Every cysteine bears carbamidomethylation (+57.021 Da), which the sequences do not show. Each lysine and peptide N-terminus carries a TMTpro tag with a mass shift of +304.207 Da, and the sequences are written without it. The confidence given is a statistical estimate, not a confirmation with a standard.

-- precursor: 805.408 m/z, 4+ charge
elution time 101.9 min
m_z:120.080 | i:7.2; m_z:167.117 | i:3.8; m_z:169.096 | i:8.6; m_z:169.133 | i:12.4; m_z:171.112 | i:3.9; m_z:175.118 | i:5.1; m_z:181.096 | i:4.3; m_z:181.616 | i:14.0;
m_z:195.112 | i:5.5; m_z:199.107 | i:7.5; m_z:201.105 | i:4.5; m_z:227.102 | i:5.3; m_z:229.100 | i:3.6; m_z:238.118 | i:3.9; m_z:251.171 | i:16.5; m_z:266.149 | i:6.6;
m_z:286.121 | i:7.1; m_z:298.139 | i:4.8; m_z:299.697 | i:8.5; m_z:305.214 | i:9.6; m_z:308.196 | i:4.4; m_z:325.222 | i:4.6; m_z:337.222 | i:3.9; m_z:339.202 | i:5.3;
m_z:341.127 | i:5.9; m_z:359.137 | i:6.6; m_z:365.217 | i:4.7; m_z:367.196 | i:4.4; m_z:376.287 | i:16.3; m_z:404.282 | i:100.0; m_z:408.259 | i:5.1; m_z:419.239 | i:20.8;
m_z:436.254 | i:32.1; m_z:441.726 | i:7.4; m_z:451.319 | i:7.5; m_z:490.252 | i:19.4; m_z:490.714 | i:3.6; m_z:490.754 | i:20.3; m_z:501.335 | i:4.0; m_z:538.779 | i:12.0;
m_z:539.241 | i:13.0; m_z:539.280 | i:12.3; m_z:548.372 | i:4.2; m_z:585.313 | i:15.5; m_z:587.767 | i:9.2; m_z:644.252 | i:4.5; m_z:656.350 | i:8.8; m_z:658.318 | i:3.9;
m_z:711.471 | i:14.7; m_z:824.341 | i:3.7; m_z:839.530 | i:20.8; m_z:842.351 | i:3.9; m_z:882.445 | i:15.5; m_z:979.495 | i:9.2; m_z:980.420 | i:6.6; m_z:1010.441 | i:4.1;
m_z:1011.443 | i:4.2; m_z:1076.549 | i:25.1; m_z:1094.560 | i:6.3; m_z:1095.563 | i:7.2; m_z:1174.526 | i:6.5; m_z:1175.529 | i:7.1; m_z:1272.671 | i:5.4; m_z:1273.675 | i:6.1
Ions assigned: 404.282 (b1), 436.254 (int(PPLQ)), 1076.549 (y10-H3PO4), 839.530 (b5), 419.239 (y3), 490.754 (y9-H3PO4++ isotope), 490.252 (y9-H3PO4++), 376.287 (a1), 585.313 (y5-H3PO4), 882.445 (y8-H3PO4), 711.471 (b4), 539.241 (y9++), 539.280 (y10-H3PO4++ isotope), 538.779 (y10-H3PO4++), 305.214 (tag ion), 587.767 (y10++), 979.495 (y9-H3PO4), 656.350 (y6-H3PO4), 169.096 (int(PA)), 199.107 (int(PT)), 441.726 (y8-H3PO4++), 120.080 (immonium F), 286.121 (int(PMG)), 1175.529 (y10 isotope), 359.137 (int(PTC)), 980.420 (y8), 266.149 (int(PAP)), 1174.526 (y10), 1273.675 (y12-H3PO4 isotope), 341.127 (int(PTC-H2O)), 195.112 (int(PP)), 1272.671 (y12-H3PO4), 227.102 (int(PE)), 339.202 (int(PLQ)), 175.118 (y1), 298.139 (int(PEA)), 365.217 (int(PAPV)), 201.105 (int(PM-CO)), 644.252 (int(PMGPTC)), 367.196 (int(PTPA)), 308.196 (int(PPL)), 181.096 (int(PT-H2O)), 501.335 (b2), 171.112 (int(PT-CO)), 167.117 (int(PP-CO)), 229.100 (int(PM)), 490.714 (y8++)
Assignment: VPPLQPMGPTCPTPAPVPPPEAPS[Phospho]PFR - 0.90
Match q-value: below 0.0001 | From protein: Proline-, glutamic acid- and leucine-rich protein 1 (PELP1, Q8IZL8) | Taxon: Homo sapiens | Measured neutral mass: 3217.603 Da | Residues the ladder does not order: P3-L4, P6-V17, P20-S24, P25-F26

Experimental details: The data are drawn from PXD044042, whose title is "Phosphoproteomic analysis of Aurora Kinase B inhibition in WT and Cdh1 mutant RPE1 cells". The sample derives from Homo sapiens. Urea lysis, reduction/alkylation, LysC/trypsin digestion, TMT16 labelling, pooling, Fe-NTA phosphopeptide enrichment, StageTip desalting; hrMS2 on Orbitrap Eclipse (flow-through fractionated by basic reverse phase for RTS-SPS-MS3). Sample details: strain: RPE1; material: cells; tmt mix: wild type and Cdh1 mutant, barasertib and untreated. The sample was digested using trypsin. Mass spectrometer Orbitrap Eclipse, fragmentation HCD.